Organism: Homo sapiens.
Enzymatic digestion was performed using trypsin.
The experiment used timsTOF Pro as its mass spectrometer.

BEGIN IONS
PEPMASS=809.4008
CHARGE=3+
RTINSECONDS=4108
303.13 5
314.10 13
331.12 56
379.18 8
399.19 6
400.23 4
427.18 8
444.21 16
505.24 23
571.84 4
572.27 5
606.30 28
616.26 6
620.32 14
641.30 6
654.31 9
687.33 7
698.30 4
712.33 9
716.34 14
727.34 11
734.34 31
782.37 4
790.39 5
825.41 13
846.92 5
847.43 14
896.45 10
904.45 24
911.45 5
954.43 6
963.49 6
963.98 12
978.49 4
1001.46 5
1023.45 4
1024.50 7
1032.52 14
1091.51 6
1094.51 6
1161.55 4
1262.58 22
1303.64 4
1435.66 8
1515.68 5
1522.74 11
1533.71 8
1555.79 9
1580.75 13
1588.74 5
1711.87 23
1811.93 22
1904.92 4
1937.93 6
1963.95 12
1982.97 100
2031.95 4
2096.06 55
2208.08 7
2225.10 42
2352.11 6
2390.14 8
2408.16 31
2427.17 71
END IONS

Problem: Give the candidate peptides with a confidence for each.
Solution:
- SNELGDVGVHC[Propionamide]VLQGLQTPSC[Propionamide]K (0.99)

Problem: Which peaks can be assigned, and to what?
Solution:
ion	m/z
y_4	505.24
y_5	606.30
y_6	734.34
y_7	847.43
y_8	904.45
y_9	1032.52
y_13	1555.79
y_15	1711.87
y_17(2+)	963.49
y_18	1982.97
y_19	2096.06
y_20	2225.10
b_3	331.12
b_4	444.21
b_6	616.26
b_12(2+)	641.30
b_14	1522.74
b_15(2+)	790.39
b_16(2+)	846.92
y_6-H2O	716.34
y_20-NH3	2208.08
y_21-NH3(2+)	1161.55
b_3-NH3	314.10
b_4-NH3	427.18
b_7-NH3	698.30
b_18-NH3	1904.92
a_3	303.13
y_17(2+) 13C	963.98